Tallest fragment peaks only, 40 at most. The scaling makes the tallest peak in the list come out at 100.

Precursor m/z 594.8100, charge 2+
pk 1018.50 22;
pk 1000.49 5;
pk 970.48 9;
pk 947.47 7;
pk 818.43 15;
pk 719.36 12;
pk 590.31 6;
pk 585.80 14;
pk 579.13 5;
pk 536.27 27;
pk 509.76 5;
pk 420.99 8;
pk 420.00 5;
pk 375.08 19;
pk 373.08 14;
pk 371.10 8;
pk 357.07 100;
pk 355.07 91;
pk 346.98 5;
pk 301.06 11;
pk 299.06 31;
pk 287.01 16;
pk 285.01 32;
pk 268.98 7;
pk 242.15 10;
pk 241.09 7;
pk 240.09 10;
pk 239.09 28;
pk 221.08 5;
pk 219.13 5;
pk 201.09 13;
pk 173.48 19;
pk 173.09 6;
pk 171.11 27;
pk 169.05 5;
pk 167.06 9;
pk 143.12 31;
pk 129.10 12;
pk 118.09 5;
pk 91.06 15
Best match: AVAEVEKNETV (almost certain)
PTMs: none | Molecular formula: C50H85N13O20 | Theoretical neutral mass: 1187.6034 Da | Mass error: +1.7 ppm | Observed mass: 1187.605 Da | Residues the ladder does not order: A1-V2, K7-E9
Peak labels:
mz,ion
118.09,y1 +V
219.13,y2 +T
590.31,y5 +KNE
719.36,y6 +E
818.43,y7 +V
947.47,y8 +E
1018.50,y9 +A
509.76,y9++
171.11,b2 +AV
242.15,b3 +A
970.48,b9
536.27,b10++ +T
1000.49,y9-H2O
143.12,a2
585.80,parent-H2O++

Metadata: Derived from Homo sapiens. Sample details: run type: fraction series; strain: SK-N-MC expressing HLA-A*02:01; material: cells; health: Ewing sarcoma; treatment: interferon gamma; dose: 100 IU/mL; time: 24 h; extract: HLA class I peptides (bb7.2 immunoprecipitation); fraction: 10. No enzymatic digestion preceded the measurement of these peptides. Fragmentation: HCD; instrument: Orbitrap Fusion.